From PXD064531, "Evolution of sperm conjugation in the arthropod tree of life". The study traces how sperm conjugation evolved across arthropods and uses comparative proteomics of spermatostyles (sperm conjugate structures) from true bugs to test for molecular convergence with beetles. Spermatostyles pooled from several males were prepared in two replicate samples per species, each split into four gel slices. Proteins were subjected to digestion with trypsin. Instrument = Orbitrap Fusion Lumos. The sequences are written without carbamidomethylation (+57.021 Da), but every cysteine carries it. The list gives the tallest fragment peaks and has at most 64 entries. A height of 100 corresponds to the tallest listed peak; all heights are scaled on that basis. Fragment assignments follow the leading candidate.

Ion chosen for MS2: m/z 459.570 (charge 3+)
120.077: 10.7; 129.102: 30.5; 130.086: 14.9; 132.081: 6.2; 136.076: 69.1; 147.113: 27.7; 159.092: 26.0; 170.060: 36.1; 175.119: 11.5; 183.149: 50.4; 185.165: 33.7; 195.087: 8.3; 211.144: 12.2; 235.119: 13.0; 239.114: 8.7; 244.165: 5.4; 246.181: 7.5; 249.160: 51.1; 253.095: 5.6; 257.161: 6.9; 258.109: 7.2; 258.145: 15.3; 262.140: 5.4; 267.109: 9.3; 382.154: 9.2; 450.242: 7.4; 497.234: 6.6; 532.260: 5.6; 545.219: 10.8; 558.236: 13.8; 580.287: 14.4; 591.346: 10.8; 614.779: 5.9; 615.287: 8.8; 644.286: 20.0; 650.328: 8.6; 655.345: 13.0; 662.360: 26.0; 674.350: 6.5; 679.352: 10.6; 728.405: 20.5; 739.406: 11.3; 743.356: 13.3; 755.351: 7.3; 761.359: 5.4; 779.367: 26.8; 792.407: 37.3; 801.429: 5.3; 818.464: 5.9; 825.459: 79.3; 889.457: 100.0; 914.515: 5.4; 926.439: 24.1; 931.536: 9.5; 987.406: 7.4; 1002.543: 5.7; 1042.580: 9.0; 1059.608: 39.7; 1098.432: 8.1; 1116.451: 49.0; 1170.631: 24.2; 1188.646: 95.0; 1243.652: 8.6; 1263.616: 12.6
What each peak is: 175.12 (y1 +R) | 450.24 (y3 +FQ) | 779.37 (y6 +AEE) | 926.44 (y7 +F) | 532.26 (y8 2+ +H) | 1263.62 (y10 +VT) | 761.36 (y6-H2O) | 185.17 (a2)
Candidate peptides:
  LVTHFAEEFQR [fairly high, 90%]
Modified residues: none | Intensity explained: 10% | Cleavages seen: 6 of 10 | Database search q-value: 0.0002 | Order not shown by the fragments: V2-T3, A6-E8, F9-Q10